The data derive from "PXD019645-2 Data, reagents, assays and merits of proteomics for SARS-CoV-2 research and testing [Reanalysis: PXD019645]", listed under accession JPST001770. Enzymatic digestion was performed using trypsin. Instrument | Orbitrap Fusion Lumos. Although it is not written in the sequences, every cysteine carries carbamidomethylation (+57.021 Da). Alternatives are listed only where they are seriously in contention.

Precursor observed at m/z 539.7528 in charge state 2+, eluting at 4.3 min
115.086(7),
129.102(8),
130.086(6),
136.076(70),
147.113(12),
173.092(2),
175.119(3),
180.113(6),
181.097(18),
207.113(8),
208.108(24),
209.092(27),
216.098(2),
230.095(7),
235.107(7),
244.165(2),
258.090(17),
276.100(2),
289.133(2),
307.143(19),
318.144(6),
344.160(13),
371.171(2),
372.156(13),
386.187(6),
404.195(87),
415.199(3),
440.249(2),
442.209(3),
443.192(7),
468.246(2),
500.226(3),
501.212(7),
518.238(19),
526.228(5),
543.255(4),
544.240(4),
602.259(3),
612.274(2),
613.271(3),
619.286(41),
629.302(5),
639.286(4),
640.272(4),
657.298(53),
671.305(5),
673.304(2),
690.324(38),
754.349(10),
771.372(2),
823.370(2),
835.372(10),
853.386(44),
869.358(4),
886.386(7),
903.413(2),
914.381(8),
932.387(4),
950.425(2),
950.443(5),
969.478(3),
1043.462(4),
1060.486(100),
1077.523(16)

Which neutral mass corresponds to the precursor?
The neutral mass is 1077.491 Da, from (m/z − 1.00728) × 2.

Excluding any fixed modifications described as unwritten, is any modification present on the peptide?
No reportable modification.

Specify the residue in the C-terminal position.
That is lysine (K).

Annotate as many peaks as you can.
{"147.11": "y1 +K", "307.14": "y2 +C", "404.20": "y3 +P", "518.24": "y4 +N", "619.29": "y5 +T", "690.32": "y6 +A", "853.39": "y7 +Y", "950.44": "y8 +P", "932.39": "b8", "129.10": "y1-18", "130.09": "y1-17", "289.13": "y2-18", "386.19": "y3-18", "500.23": "y4-18", "501.21": "y4-17", "602.26": "y5-17", "835.37": "y7-18", "208.11": "b2-18", "209.09": "b2-17", "371.17": "b3-18", "372.16": "b3-17", "442.21": "b4-18", "443.19": "b4-17", "543.26": "b5-18", "544.24": "b5-17", "657.30": "b6-18", "754.35": "b7-18", "914.38": "b8-18", "173.09": "int AT", "207.11": "int YA-28", "216.10": "int TN", "230.10": "int PC-28", "235.11": "int YA", "258.09": "int PC", "136.08": "immonium Y"}

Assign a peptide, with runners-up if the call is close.
QPYATNPCK [0.99]

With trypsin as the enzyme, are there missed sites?
No, none.